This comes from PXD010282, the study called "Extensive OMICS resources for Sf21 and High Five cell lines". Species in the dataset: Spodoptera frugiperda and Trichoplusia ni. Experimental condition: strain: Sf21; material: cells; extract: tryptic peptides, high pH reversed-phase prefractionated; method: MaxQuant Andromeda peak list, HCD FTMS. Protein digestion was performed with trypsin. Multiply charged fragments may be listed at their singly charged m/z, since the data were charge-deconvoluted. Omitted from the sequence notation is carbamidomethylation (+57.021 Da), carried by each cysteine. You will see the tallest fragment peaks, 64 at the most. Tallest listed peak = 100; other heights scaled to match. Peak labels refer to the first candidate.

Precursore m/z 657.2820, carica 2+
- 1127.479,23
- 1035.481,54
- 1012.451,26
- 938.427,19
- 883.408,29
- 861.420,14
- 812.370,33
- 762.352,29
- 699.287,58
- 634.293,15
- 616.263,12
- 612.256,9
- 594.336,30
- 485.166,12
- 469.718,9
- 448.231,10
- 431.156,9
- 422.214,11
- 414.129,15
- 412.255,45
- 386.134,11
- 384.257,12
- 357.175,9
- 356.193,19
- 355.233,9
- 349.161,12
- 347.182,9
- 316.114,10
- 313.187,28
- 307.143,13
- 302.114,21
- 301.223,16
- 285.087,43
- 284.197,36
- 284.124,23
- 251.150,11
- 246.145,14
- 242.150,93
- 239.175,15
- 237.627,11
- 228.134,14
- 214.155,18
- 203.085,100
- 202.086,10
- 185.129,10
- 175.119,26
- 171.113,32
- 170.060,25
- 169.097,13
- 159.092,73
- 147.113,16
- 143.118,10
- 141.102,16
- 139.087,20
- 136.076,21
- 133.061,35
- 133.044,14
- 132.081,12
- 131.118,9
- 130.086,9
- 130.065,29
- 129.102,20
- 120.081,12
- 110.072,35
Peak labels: 175.119 -> y1 +R, 612.256 -> y4 +CYN, 699.287 -> y5 +S, 812.370 -> y6 +I, 883.408 -> y7 +A, 1012.451 -> y8 +E, 1127.479 -> y9 +D, 302.114 -> b2 +WD, 431.156 -> b3 +E, 316.114 -> DEA internal, 133.044 -> C(cam) immonium, 136.076 -> Y immonium, 159.092 -> W immonium
Likeliest peptide: WDEAISCYNR (0.99)
Mods: only the fixed ones; Chemical formula: C56H80N16O19S; Calculated mass: 1312.5506 Da; Precursor neutral mass: 1312.549 Da; Residues the ladder does not order: C7-N9